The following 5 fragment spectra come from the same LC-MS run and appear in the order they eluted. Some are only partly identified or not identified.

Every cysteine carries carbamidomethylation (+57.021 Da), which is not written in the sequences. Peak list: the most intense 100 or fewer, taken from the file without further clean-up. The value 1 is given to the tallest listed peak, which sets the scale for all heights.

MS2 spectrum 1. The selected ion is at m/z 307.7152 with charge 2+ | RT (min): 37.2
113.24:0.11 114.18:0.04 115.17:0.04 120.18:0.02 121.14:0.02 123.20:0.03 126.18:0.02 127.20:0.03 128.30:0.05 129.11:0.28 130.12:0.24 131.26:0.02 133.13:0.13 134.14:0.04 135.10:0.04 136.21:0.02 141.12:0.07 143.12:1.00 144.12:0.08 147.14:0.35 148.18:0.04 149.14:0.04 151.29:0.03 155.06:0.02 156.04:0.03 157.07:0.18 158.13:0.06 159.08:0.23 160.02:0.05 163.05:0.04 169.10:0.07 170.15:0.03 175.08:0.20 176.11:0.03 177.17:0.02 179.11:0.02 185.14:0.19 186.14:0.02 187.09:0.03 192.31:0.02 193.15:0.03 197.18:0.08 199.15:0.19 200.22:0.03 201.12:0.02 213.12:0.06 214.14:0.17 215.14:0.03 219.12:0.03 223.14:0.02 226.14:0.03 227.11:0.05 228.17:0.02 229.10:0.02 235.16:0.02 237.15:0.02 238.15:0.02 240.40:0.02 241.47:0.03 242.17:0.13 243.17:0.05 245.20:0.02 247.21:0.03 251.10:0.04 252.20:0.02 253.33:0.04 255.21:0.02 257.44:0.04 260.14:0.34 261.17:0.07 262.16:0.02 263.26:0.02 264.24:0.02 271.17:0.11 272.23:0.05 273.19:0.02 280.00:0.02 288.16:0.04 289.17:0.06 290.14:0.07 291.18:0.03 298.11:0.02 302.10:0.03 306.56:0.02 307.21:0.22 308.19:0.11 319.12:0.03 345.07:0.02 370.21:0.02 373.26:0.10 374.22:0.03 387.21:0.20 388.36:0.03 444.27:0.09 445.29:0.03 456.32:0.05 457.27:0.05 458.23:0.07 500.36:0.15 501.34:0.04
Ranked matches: no reliable match

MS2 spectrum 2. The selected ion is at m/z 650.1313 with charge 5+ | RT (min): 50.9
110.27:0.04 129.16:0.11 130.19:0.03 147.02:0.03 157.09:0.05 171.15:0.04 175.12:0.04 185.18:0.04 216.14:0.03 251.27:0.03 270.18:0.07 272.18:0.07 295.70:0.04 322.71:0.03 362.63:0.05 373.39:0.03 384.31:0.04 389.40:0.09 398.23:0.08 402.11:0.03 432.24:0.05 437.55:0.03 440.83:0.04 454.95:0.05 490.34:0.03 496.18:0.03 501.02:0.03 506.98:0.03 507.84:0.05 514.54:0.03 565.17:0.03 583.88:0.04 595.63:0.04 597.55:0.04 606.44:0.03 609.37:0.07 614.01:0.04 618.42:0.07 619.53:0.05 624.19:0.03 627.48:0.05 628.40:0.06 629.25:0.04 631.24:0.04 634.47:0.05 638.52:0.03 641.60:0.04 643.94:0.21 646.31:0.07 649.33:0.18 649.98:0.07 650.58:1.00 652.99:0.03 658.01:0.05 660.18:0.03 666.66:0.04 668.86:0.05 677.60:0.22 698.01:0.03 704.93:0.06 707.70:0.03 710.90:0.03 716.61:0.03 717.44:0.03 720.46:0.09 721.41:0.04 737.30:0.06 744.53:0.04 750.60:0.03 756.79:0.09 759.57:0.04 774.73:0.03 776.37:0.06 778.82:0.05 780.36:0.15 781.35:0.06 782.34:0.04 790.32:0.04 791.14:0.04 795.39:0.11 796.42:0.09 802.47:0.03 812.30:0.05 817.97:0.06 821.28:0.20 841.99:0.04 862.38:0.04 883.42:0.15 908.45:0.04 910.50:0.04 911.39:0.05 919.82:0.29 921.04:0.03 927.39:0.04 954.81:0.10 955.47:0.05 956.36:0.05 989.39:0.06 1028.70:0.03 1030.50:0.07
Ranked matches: unassigned

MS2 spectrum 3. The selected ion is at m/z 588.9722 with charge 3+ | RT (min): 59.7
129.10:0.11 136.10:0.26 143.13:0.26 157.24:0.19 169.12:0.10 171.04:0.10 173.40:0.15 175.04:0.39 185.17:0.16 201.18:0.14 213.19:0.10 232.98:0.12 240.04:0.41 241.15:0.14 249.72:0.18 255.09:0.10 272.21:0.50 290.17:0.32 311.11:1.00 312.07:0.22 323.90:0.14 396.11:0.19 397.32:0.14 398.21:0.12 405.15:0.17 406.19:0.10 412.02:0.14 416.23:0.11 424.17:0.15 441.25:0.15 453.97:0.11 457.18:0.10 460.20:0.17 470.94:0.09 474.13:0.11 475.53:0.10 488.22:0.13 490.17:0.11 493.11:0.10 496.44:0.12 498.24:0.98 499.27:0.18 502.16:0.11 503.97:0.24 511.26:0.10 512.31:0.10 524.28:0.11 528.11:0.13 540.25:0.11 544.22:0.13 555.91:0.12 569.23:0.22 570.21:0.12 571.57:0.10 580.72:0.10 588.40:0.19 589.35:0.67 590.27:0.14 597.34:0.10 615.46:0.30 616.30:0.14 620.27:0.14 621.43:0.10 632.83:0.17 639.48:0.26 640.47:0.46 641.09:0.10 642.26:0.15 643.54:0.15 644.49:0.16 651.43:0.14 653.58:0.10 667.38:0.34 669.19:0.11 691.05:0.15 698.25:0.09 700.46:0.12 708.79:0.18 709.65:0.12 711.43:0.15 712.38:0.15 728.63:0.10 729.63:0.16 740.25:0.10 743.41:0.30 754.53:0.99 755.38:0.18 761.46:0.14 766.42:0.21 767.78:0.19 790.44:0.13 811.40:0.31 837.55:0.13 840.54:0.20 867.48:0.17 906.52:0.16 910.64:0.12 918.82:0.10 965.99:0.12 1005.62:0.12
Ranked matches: no reliable match

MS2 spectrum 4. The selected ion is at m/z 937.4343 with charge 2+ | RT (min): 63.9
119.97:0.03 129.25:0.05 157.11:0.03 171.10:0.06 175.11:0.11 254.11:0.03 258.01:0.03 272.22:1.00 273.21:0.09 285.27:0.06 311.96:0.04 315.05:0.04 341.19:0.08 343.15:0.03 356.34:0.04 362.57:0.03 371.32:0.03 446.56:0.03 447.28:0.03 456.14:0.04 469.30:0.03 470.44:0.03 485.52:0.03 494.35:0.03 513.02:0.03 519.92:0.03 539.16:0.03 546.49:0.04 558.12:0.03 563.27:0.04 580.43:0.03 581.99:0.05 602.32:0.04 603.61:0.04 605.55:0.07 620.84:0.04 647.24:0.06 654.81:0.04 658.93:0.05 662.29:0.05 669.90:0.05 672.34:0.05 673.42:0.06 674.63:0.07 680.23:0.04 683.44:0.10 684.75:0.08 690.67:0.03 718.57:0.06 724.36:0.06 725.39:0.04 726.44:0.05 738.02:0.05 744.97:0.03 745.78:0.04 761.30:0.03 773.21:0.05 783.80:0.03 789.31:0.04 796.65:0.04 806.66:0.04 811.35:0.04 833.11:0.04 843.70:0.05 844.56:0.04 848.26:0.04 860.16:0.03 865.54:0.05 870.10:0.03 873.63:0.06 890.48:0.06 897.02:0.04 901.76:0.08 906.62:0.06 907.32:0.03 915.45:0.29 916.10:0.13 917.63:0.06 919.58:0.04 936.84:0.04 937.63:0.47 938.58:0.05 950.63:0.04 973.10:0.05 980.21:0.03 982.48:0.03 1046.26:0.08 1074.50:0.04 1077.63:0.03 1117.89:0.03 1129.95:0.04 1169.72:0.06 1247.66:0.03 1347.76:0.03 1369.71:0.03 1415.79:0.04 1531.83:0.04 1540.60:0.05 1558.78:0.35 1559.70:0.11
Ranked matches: none found

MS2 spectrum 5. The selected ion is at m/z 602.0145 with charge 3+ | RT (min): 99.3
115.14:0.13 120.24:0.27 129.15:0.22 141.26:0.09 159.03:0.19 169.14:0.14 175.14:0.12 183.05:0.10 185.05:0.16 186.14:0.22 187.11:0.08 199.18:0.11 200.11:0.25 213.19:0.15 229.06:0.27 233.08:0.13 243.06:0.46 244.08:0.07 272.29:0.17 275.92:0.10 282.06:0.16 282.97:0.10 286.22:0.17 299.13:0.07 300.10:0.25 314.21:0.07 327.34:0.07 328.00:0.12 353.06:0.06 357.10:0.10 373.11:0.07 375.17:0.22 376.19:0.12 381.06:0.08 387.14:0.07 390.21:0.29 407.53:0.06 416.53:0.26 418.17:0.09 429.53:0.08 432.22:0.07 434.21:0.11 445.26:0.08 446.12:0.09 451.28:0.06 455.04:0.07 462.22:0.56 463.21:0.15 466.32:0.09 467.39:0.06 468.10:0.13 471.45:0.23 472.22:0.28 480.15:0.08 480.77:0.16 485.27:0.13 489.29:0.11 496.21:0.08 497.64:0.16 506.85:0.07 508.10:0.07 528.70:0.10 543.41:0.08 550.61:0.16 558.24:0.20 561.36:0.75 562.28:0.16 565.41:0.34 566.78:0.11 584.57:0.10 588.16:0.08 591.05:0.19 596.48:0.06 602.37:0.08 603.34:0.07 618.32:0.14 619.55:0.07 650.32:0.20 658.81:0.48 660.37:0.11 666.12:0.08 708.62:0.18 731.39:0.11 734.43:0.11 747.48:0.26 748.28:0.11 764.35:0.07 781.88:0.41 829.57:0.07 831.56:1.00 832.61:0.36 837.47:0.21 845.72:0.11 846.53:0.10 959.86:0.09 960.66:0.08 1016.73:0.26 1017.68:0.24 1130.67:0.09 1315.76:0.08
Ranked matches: none found

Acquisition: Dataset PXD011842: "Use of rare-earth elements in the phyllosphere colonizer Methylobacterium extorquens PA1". Organism: Methylorubrum extorquens PA1. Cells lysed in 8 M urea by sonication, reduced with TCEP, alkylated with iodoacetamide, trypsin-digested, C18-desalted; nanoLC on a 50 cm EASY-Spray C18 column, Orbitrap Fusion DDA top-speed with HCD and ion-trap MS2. Conditions of this sample: strain: PA1; material: bacterial cells. Proteolytic enzyme: trypsin. The instrument was Orbitrap Fusion, and the fragmentation method was HCD. Low-resolution MS/MS; allow 0.5 m/z on fragment masses.